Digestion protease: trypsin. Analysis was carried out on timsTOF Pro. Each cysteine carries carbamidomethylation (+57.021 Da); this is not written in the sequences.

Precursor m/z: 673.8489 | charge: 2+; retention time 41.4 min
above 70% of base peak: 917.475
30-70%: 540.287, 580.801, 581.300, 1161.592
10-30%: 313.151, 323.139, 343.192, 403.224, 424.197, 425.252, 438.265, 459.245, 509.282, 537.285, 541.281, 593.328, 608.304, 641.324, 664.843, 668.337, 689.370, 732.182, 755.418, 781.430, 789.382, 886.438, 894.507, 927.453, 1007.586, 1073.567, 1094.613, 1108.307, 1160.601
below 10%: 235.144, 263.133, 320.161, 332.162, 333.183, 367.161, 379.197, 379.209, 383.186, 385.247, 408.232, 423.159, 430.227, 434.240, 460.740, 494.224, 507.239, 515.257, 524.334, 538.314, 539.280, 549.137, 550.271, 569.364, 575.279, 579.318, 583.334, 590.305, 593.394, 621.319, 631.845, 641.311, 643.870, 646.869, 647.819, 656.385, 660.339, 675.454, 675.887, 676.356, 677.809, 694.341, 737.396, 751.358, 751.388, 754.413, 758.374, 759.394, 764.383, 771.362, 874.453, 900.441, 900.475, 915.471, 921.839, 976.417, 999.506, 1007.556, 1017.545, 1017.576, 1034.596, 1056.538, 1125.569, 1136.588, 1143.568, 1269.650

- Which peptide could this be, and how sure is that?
  1) SVSGVYLTHQQK (0.99)

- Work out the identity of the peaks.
  917.475: y_7
581.300: y_10(2+)+i
580.801: y_10(2+)
540.287: y_4
1160.601: y_10
403.224: y_3
537.285: y_9(2+)
459.245: y_7(2+)
313.151: b_4-18
664.843: precursor-18(2+)
641.324: y_5
1073.567: y_9
343.192: int(VSGV)
999.506: y_8-17
430.227: b_5
575.279: b_6-18
621.319: y_11-18(2+)
737.396: y_6-17
754.413: y_6
1143.568: y_10-17
900.441: y_7-17
1056.538: y_9-17
515.257: int(YLTH)

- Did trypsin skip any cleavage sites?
  Zero.

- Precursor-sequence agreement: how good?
  The m/z calculates to 673.8568, so the error is -11.7 ppm.